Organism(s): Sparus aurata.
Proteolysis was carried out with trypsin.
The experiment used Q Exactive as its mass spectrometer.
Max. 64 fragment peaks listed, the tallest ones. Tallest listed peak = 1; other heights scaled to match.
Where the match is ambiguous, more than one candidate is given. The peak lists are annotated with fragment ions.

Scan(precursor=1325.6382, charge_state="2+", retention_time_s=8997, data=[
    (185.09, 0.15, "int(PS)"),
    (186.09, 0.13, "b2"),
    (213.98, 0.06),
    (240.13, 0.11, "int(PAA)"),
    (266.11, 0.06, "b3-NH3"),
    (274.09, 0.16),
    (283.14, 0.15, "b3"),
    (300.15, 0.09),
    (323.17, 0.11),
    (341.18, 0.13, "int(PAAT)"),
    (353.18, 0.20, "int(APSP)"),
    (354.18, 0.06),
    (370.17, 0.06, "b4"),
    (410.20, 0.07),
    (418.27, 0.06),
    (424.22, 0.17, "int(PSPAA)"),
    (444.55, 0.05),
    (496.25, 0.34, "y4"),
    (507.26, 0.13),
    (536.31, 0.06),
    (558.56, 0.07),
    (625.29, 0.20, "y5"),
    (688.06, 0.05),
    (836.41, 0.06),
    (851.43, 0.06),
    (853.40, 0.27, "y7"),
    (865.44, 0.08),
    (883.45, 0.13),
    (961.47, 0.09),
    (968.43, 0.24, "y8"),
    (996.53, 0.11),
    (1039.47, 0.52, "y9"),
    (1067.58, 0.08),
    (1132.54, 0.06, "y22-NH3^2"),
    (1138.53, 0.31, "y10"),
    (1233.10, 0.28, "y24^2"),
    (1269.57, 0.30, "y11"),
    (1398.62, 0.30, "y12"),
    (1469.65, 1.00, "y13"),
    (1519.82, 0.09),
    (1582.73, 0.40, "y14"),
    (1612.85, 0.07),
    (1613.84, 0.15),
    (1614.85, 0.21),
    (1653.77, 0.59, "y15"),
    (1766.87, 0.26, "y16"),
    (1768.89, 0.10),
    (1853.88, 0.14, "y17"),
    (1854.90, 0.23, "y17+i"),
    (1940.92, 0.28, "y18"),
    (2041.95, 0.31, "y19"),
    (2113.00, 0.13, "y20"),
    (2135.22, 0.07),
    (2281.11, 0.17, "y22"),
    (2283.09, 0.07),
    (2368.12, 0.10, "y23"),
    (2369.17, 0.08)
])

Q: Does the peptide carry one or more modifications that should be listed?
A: No modifications to list.

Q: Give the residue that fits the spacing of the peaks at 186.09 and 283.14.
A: Peak-to-peak difference 97.05; matches proline (P), residue mass 97.05.

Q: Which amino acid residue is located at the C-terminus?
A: Residue: serine (S).

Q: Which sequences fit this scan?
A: NAPSPAATSSLAIAEMVADEVESRFS
Match confidence: near certain, 99%

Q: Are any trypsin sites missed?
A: The number of missed sites is 1: after R24.

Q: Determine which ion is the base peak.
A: You are looking at y13 at m/z 1469.65, which corresponds to the last 13 residues (AEMVADEVESRFS), charge 1+.